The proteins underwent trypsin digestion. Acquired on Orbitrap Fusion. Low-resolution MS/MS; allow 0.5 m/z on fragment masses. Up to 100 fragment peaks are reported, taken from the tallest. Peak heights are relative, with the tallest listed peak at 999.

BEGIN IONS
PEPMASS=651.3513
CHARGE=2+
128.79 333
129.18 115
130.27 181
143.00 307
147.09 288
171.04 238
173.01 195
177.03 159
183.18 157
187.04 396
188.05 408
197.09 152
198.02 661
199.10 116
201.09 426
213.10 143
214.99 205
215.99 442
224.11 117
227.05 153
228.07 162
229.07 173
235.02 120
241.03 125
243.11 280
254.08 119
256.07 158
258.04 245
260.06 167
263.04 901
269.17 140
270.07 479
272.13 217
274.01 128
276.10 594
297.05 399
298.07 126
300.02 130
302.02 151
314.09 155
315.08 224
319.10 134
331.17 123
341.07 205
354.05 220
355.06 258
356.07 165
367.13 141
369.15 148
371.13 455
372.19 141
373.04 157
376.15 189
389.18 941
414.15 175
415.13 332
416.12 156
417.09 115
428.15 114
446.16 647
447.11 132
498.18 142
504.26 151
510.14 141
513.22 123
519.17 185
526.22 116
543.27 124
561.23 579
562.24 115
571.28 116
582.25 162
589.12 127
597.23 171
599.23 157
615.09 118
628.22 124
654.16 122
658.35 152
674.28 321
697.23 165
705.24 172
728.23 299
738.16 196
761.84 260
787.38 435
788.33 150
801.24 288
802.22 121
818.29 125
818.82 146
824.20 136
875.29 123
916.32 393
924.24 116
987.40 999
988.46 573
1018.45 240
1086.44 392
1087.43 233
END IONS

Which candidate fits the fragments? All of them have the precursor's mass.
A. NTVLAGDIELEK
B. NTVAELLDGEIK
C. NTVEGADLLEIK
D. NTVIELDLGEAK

Select B (NTVAELLDGEIK). Matching the b and y ions to the spectrum gives 8 for A, 13 for B, 9 for C and 7 for D.

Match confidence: 0.99
Matched peaks:
147.09: y1
188.05: a2
198.02: b2-18
215.99: b2
243.11: y2-17
260.06: y2
297.05: b3-18
315.08: b3
369.15: b4-17
389.18: y3
428.15: y4-18
446.16: y4
447.11: y4 M+1
498.18: b5-17
561.23: y5
562.24: y5 M+1
628.22: b6
674.28: y6
787.38: y7
788.33: y7 M+1
916.32: y8
987.40: y9
988.46: y9 M+1
1086.44: y10
1087.43: y10 M+1